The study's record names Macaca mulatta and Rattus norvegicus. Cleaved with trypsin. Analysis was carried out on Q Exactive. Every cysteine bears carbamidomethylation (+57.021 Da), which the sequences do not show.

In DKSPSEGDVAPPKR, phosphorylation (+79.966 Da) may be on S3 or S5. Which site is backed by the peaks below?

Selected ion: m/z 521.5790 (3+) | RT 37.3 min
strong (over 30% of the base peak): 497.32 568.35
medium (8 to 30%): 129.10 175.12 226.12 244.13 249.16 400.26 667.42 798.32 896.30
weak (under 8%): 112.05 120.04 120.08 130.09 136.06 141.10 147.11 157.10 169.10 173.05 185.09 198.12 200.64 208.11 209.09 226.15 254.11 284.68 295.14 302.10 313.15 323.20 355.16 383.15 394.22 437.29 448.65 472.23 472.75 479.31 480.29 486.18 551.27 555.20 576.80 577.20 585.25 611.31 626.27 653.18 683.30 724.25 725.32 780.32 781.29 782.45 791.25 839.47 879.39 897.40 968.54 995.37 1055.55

The location is S3: DKS[Phospho]PSEGDVAPPKR. y11++ at 576.80 and y10 at 1055.55 will fit S3 but will not fit S5.

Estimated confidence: 95%
Peak labels:
y4 497.32
y5 568.35
y4++ 249.16
b8 896.30
y3 400.26
b2-H2O 226.12
b2 244.13
y1 175.12
b8-H3PO4 798.32
y6 667.42
int. PSEGD 486.18
y8 839.47
y12-H3PO4++ 611.31
b3-H3PO4 313.15
y4-NH3 480.29
y11++ 576.80
b9-H3PO4 897.40
b6-H3PO4 626.27
int. PPK 323.20
int. AP-CO 141.10
y5++ 284.68
int. PS 185.09
b9 995.37
y10 1055.55
y7 782.45
int. GD 173.05
y4-H2O 479.31
b8++ 448.65
int. PK 226.15
int. AP 169.10
int. PS-CO 157.10
b6 724.25
int. PSEGDV 585.25
y3++ 200.64
b5-H2O 577.20
b7-H3PO4 683.30
int. EGD 302.10